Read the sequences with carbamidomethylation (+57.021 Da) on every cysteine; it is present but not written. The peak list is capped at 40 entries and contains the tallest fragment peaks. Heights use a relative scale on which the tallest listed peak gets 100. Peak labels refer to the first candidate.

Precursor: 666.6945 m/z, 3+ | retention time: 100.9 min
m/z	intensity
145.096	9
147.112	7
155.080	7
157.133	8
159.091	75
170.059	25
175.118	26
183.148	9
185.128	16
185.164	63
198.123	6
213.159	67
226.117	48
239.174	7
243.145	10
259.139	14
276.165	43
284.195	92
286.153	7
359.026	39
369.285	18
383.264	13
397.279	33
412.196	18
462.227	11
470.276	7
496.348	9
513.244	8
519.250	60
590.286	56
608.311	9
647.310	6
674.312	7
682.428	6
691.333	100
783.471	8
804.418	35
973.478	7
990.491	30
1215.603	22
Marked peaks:
* 175.118 = y1 +R
* 276.165 = y2 +T
* 462.227 = y4 +GE
* 519.250 = y5 +G
* 590.286 = y6 +A
* 691.333 = y7 +T
* 804.418 = y8 +L
* 990.491 = y9 +W
* 1215.603 = y11 +PQ
* 608.311 = y11++
* 213.159 = b2 +LV
* 284.195 = b3 +A
* 397.279 = b4 +L
* 496.348 = b5 +V
* 682.428 = b6 +W
* 783.471 = b7 +T
* 259.139 = y2-NH3
* 674.312 = y7-NH3
* 185.164 = a2
* 369.285 = a4
* 157.133 = AL-CO internal
* 185.128 = AL internal
* 198.123 = PQ-CO internal
* 226.117 = PQ internal
* 286.153 = VW internal
* 383.264 = VALV internal
* 412.196 = PQW internal
* 470.276 = ALVW internal
* 513.244 = WTPQ internal
* 159.091 = imm W
Candidate sequences:
#1 LVALVWTPQWLTAGGETR 0.99
Chemical formula: C93H144N24O25
Theoretical neutral mass: 1997.0734 Da
Precursor mass error: -5.9 ppm
Share of listed intensity explained: 88%
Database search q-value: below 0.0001
Protein match: ATP-binding protein (NITMOv2_0506, A0A0K2G8N2)
Position in protein: 811-828
Species: Nitrospira moscoviensis
Stretches of unproven order: L1-V2, P8-Q9, G15-E16

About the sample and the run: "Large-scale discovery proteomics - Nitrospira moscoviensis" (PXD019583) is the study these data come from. Organism(s): Nitrospira moscoviensis. Sample details: run type: fraction series; strain: M-1; genome: NZ_CP011801.1; material: cells; medium: NOB mineral salts medium with nitrite; setting: membrane bioreactor, steady state; extract: soluble protein fraction, high pH reversed-phase fractionated; fraction: high pH fraction 8. Proteins were subjected to digestion with trypsin. Source instrument: Q Exactive.